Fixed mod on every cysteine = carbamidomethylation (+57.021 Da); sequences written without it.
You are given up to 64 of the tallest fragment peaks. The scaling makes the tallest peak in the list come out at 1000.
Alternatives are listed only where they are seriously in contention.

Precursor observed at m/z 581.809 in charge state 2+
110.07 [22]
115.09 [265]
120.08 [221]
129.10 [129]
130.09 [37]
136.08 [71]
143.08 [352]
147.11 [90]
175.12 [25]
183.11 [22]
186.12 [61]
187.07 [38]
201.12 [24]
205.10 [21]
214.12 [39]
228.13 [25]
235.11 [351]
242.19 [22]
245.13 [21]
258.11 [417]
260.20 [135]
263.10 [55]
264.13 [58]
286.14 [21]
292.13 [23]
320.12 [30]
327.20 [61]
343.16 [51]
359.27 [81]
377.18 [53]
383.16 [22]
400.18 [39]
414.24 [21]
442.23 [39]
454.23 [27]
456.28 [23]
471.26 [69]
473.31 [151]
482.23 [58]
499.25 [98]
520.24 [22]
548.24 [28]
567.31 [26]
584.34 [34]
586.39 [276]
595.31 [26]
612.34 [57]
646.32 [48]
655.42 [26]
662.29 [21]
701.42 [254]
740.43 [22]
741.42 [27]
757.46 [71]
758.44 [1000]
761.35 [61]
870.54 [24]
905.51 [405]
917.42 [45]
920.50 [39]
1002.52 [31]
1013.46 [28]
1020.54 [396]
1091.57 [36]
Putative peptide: AADFGN[+0.9840]LNVLK
Match probability: 0.99
Modified residues: deamidation on N6; Elemental formula: C52H83N13O17; Monoisotopic mass: 1161.6030 Da; Share of listed intensity explained: 81%; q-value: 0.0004; Protein: Cytosol aminopeptidase domain-containing protein (g.27273, A0A1B6GLC1); Protein positions: 357-367; Observed mass: 1161.603 Da; Residues the ladder does not order: none
Labelled peaks: {"758.44": "y7", "258.11": "b3", "905.51": "y8", "1020.54": "y9", "143.08": "b2", "235.11": "int. DF-CO", "586.39": "y5", "115.09": "a2", "701.42": "y6", "120.08": "immonium F", "473.31": "y4", "260.20": "y2", "129.10": "y1-H2O", "147.11": "y1", "359.27": "y3", "186.12": "int. NV-CO", "327.20": "int. LNV", "263.10": "int. DF", "343.16": "int. N[+0.9840]LN", "214.12": "int. NV", "442.23": "int. N[+0.9840]LNV", "400.18": "int. GN[+0.9840]LN", "187.07": "int. AD", "130.09": "y1-NH3", "1091.57": "y10", "1002.52": "y9-H2O", "320.12": "int. DFG", "741.42": "y7-NH3", "228.13": "int. LN", "456.28": "y4-NH3", "242.19": "y2-H2O", "286.14": "int. GN[+0.9840]L", "205.10": "int. FG"}

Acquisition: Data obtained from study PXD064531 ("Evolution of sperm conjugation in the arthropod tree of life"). Conditions of this sample: organism: Cuerna striata; material: spermatostyles (pooled from several males); extract: SDS-PAGE gel slice, in-gel tryptic digest; fraction: gel slice 4. Proteolytic enzyme: trypsin. What were the spectra measured on? Orbitrap Fusion Lumos.